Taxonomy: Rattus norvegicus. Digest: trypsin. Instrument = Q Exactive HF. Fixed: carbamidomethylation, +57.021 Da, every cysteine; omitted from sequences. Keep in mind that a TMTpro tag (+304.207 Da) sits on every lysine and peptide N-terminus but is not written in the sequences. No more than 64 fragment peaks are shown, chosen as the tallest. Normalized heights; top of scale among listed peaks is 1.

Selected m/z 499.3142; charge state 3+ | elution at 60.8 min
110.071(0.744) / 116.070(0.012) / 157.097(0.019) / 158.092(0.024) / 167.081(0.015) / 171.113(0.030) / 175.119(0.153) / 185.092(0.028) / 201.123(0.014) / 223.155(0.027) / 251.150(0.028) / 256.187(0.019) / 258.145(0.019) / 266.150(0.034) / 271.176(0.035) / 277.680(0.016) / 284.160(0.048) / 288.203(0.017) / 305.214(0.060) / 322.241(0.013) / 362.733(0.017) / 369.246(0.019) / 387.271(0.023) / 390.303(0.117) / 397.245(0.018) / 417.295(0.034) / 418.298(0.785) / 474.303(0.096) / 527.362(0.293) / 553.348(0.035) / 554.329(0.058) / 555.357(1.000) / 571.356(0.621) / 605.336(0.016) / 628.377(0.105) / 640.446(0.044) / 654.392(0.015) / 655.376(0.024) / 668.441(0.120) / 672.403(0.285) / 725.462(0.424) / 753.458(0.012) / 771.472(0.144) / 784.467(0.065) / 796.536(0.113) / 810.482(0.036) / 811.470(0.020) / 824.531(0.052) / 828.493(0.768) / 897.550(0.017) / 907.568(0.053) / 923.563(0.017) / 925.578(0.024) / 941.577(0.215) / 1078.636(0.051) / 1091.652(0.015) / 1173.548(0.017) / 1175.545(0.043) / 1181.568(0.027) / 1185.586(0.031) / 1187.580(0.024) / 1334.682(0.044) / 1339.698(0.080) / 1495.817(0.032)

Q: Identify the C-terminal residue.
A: Arginine (R).

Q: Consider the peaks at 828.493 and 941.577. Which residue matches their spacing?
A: Spacing 113.084 -> leucine or isoleucine (L/I), residue mass 113.084.

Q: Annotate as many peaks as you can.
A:
175.12	y1 +R
288.20	y2 +L
387.27	y3 +V
474.30	y4 +S
571.36	y5 +P
672.40	y6 +T
771.47	y7 +V
828.49	y8 +G
941.58	y9 +L
1078.64	y10 +H
418.30	b1 +L
555.36	b2 +H
668.44	b3 +L
725.46	b4 +G
824.53	b5 +V
925.58	b6 +T
158.09	y1-NH3
271.18	y2-NH3
553.35	y5-H2O
554.33	y5-NH3
654.39	y6-H2O
655.38	y6-NH3
753.46	y7-H2O
810.48	y8-H2O
811.47	y8-NH3
923.56	y9-H2O
907.57	b6-H2O
1091.65	b8-H2O
390.30	a1
527.36	a2
640.45	a3
796.54	a5
157.10	int. GV
167.08	int. PS-H2O
171.11	int. LG
185.09	int. PS
201.12	int. VT
223.16	int. HL-CO
251.15	int. HL
258.15	int. GVT
266.15	int. PSV-H2O
284.16	int. PSV
397.25	int. PSVL
110.07	H immonium
305.21	intact tag

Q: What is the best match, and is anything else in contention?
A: LHLGVTPSVLR
Estimated confidence: 99%